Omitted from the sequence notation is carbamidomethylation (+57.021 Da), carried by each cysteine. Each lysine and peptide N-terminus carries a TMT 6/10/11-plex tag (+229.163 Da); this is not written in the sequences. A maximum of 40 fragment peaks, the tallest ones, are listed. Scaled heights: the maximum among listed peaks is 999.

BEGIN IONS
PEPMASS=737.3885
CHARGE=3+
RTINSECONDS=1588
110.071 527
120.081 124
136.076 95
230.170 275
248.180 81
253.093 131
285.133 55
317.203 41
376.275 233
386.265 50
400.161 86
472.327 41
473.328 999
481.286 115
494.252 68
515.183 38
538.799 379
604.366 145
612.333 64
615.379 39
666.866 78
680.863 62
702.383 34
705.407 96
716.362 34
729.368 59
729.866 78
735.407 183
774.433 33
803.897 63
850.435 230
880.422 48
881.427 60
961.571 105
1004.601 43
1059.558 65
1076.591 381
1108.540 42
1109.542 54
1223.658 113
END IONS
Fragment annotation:
473.328	y2
110.071	immonium H
1076.591	b7
538.799	b7 2+
230.170	whole tag
376.275	y1
850.435	y5
735.407	y4
604.366	y3
253.093	internal HD
120.081	immonium F
481.286	b6 2+
1223.658	b8
961.571	b6
400.161	internal DFH
729.866	b10-NH3 2+
494.252	y6 2+
1059.558	b7-NH3
612.333	b8 2+
803.897	b11 2+
680.863	b9 2+
729.368	b10-H2O 2+
285.133	internal FH
615.379	b3-NH3
Possible sequences:
* RVFITDDFHDMMPK (0.99)
Modified residues: only the fixed ones | Elemental formula: C94[13C]8H158N22[15N]2O26S2 | Monoisotopic mass: 2209.1430 Da | Bond coverage: 8 of 13 | Observed mass: 2209.144 Da | Order not fixed by the main ion series: R1-D6

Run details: Organism(s): Gallus gallus. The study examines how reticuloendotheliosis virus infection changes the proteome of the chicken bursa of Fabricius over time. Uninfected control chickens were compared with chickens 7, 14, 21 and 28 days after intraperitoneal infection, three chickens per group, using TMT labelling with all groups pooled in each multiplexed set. Recorded for this sample: strain: specific-pathogen-free chicken; material: bursa of Fabricius; fraction: 5. Proteins were proteolysed with trypsin. Fragmentation by HCD; spectra measured on Q Exactive Plus.